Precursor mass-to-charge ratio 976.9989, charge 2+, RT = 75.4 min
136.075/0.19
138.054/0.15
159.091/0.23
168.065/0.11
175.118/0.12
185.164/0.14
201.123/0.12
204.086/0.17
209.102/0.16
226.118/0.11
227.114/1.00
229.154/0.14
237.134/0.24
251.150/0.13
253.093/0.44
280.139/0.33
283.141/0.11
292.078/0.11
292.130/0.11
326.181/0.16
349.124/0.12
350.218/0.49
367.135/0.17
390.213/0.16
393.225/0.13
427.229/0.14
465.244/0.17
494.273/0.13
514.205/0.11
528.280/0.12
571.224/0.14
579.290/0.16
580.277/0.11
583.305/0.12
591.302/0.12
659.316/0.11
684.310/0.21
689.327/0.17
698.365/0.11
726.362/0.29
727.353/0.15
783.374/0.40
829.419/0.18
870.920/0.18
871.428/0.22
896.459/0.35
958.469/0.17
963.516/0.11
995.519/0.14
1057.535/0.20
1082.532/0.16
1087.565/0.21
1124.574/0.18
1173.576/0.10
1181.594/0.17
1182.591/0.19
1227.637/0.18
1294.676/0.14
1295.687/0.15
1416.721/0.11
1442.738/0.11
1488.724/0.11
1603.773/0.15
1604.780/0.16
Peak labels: y2 (227.114) | b3 (350.218) | HD internal (253.093) | b7 (783.374) | b8 (896.459) | b6 (726.362) | VH internal (237.134) | y16(2+)+i (871.428) | y10 (1057.535) | b11+i (1182.591) | b10 (1124.574) | y16(2+) (870.920) | y8 (829.419) | y12 (1227.637) | b4 (465.244) | b11 (1181.594) | HDN internal (367.135) | y9 (958.469) | y3 (326.181) | y2-18 (209.102) | y15+i (1604.780) | b5 (579.290) | b12+i (1295.687) | y15 (1603.773) | y4 (427.229) | b12 (1294.676) | b9 (995.519) | a2 (185.164) | IH internal (251.150) | TV internal (201.123) | b11(2+) (591.302) | y5 (528.280) | HDNF internal (514.205) | y6 (659.316) | a6 (698.365) | y14 (1488.724)
Candidates, best first:
  VIHDNFGIVEGLMTTVHA - 99%
PTMs: none; Molecular formula: C87H137N23O26S; Calculated mass: 1951.9826 Da; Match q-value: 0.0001; Neutral mass: 1951.983 Da; Stretches of unproven order: V1-I2, H17-A18

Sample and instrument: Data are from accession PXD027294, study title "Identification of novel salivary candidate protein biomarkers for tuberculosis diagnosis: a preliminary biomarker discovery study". This one is from Homo sapiens. The sample: material: saliva. For digestion, trypsin was used. Which instrument and fragmentation? Q Exactive and HCD.